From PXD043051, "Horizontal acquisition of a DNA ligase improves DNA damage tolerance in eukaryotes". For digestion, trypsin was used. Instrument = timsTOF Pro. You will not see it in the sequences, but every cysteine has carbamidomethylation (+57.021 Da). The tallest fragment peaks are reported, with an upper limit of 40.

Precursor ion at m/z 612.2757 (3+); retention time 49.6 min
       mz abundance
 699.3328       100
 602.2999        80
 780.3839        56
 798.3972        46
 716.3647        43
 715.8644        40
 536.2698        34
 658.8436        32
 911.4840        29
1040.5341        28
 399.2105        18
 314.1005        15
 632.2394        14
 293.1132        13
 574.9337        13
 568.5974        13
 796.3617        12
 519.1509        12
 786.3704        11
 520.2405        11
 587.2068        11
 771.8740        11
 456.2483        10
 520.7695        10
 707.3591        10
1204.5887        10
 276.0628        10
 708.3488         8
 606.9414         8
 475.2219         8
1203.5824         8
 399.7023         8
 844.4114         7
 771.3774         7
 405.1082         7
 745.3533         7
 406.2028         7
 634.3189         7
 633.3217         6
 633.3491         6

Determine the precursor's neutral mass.
Taking the proton mass 1.00728 off the m/z and then multiplying by 3 gives 1833.805 Da.

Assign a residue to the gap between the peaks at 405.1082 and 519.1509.
The two peaks differ by 114.0427; this matches asparagine (N), residue mass 114.0429.

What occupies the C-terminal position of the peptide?
Residue: arginine (R).

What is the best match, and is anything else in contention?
{"DCENIYELVYHSHR": "confident"}

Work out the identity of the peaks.
| m/z | ion |
|---|---|
| 276.0628 | b2 |
| 293.1132 | internal YE |
| 399.2105 | y3 |
| 399.7023 | y6^2 |
| 405.1082 | b3 |
| 456.2483 | y7^2 |
| 519.1509 | b4 |
| 520.2405 | internal ENIY |
| 520.7695 | y8^2 |
| 536.2698 | y4 |
| 602.2999 | y9^2 |
| 632.2394 | b5 |
| 658.8436 | y10^2 |
| 699.3328 | y5 |
| 707.3591 | y11-17^2 |
| 715.8644 | y11^2 |
| 716.3647 | y11^2 M+1 |
| 771.3774 | y12-18^2 |
| 771.8740 | y12-17^2 |
| 780.3839 | y12^2 |
| 798.3972 | y6 |
| 911.4840 | y7 |
| 1040.5341 | y8 |
| 1203.5824 | y9 |
| 1204.5887 | y9 M+1 |

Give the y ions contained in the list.
y3, y4, y5, y6, y7, y8, y9, y10, y11 and y12.

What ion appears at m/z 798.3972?
You are looking at y6 at m/z 798.3972, which corresponds to the last 6 residues (VYHSHR), charge 1+.

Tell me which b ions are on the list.
b2, b3, b4 and b5.

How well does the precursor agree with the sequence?
That is an error of -2.8 ppm, since the calculated m/z is 612.2774.